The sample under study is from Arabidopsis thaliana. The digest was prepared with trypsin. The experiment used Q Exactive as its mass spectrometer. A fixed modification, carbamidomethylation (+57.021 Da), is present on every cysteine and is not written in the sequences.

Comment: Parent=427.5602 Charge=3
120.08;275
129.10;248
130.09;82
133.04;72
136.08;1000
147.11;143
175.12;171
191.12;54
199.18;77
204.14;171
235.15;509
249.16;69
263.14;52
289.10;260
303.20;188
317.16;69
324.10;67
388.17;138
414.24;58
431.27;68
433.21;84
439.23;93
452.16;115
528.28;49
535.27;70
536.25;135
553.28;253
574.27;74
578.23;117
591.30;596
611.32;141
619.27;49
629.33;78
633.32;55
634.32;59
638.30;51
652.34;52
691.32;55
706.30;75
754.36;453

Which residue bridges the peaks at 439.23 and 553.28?
Gap of 114.05 observed, consistent with residue mass 114.04 for asparagine (N).

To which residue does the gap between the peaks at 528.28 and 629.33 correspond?
They sit 101.05 apart, and that matches threonine (T) (residue mass 101.05).

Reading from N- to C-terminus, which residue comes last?
That is arginine (R).

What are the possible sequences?
KQAEATVNTYR (almost certain, 99%)

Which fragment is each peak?
175.12 → y1 +R
439.23 → y3 +TY
553.28 → y4 +N
652.34 → y5 +V
528.28 → b5
629.33 → b6 +T
535.27 → y4-H2O
536.25 → y4-NH3
611.32 → b6-H2O
136.08 → imm(Y)